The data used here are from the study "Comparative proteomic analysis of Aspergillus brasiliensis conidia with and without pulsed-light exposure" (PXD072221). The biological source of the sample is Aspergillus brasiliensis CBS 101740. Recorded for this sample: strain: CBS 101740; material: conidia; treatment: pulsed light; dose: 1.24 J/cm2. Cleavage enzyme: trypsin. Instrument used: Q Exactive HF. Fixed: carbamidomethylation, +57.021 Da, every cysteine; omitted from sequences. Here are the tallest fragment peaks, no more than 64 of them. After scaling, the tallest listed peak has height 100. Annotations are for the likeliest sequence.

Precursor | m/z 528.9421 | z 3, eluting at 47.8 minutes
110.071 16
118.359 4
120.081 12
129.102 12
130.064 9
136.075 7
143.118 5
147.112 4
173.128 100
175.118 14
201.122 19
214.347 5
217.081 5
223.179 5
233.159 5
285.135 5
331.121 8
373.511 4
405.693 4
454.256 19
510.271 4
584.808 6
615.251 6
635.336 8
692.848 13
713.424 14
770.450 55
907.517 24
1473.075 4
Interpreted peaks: 175.12 (y1), 713.42 (y6), 770.45 (y7), 907.52 (y8), 454.26 (y8²⁺), 584.81 (y10²⁺), 635.34 (y11²⁺), 692.85 (y12²⁺), 201.12 (b2), 173.13 (a2), 217.08 (DT internal), 285.14 (FH internal), 331.12 (DTN internal), 110.07 (immonium H), 120.08 (immonium F)
Proposed sequence: SLDTNFHGPINLTR
Match probability: 99%
PTMs: none
Monoisotopic mass: 1583.8056 Da
Matched intensity: 80%
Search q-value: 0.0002
Source protein: Hydroxybutyrate dehydrogenase (ASPBRDRAFT_183179, A0A1L9UB43)
Residues: 105-118
Precursor neutral mass: 1583.804 Da
Order not shown by the fragments: S1-L2, N5-F6, P9-T13